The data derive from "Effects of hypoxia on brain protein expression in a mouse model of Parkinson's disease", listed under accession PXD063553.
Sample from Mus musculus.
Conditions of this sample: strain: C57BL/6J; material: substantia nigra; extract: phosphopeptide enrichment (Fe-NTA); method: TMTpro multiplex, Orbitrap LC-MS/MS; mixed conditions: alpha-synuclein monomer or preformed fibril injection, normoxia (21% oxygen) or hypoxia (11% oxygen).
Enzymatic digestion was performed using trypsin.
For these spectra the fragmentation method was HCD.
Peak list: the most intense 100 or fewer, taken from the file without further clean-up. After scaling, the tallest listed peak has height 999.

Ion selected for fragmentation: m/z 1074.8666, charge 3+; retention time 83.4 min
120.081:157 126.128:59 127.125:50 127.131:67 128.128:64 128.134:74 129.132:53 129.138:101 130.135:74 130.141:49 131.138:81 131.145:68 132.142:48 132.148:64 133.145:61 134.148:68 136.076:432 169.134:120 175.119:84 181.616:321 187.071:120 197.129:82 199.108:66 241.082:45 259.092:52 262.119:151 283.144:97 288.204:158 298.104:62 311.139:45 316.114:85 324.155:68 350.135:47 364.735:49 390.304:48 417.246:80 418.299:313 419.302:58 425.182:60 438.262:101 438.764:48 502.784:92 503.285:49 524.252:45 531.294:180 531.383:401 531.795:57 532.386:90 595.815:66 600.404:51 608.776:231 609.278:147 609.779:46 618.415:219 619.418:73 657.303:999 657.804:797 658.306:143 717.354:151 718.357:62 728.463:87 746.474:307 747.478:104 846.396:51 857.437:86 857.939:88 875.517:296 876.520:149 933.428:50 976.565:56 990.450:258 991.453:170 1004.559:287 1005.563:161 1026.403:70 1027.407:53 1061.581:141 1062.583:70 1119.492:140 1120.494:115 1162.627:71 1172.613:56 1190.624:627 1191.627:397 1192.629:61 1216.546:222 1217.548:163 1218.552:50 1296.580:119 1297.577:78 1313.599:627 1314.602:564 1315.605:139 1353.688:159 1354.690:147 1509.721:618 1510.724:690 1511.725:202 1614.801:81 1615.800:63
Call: [+304.2071]-LLSQEEGEYFNVPVPPEGSEGNEELR
Reliability: 0.99
Mods: a TMTpro tag on the N-terminus | Chemical formula: C135[13C]7H217N33[15N]2O50 | Mass error: +2.8 ppm | Share of listed intensity explained: 92% | Bond coverage: 21 of 25 | From protein: Protein kinase C beta type (Prkcb, P68404) | Residues: 277-302
Assignments: 120.081 immonium F, 126.128 tag reporter, 127.125 tag reporter, 127.131 tag reporter, 128.128 tag reporter, 128.134 tag reporter, 129.132 tag reporter, 129.138 tag reporter, 130.135 tag reporter, 130.141 tag reporter, 131.138 tag reporter, 131.145 tag reporter, 132.142 tag reporter, 132.148 tag reporter, 133.145 tag reporter, 134.148 tag reporter, 136.076 immonium Y, 169.134 internal-VP-CO, 175.119 y1, 187.071 internal-EG, 197.129 internal-VP, 241.082 internal-EE-H2O, 259.092 internal-EE, 262.119 internal-FN, 283.144 internal-YF-CO, 288.204 y2, 298.104 internal-EEG-H2O, 311.139 internal-YF, 316.114 internal-EEG, 324.155 internal-PPE, 350.135 internal-GEY, 390.304 a1, 417.246 y3, 418.299 b1, 419.302 b1 isotope, 425.182 internal-YFN, 524.252 internal-YFNV, 531.383 b2, 532.386 b2 isotope, 600.404 b3-H2O, 608.776 y11^2, 609.278 y11^2 isotope, 609.779 y11^2 2nd isotope, 618.415 b3, 619.418 b3 isotope, 657.303 y12^2, 657.804 y12^2 isotope, 658.306 y12^2 2nd isotope, 717.354 y6, 718.357 y6 isotope, 728.463 b4-H2O, 746.474 b4, 747.478 b4 isotope, 846.396 y7, 875.517 b5, 876.520 b5 isotope, 933.428 y8, 976.565 a6, 990.450 y9, 991.453 y9 isotope, 1004.559 b6, 1005.563 b6 isotope, 1061.581 b7, 1062.583 b7 isotope, 1119.492 y10, 1120.494 y10 isotope, 1162.627 a8, 1172.613 b8-H2O, 1190.624 b8, 1191.627 b8 isotope, 1192.629 b8 2nd isotope, 1216.546 y11, 1217.548 y11 isotope, 1218.552 y11 2nd isotope, 1296.580 y12-NH3, 1297.577 y12-NH3 isotope, 1313.599 y12, 1314.602 y12 isotope, 1315.605 y12 2nd isotope, 1353.688 b9, 1354.690 b9 isotope, 1509.721 y14, 1510.724 y14 isotope, 1511.725 y14 2nd isotope, 1614.801 b11, 1615.800 b11 isotope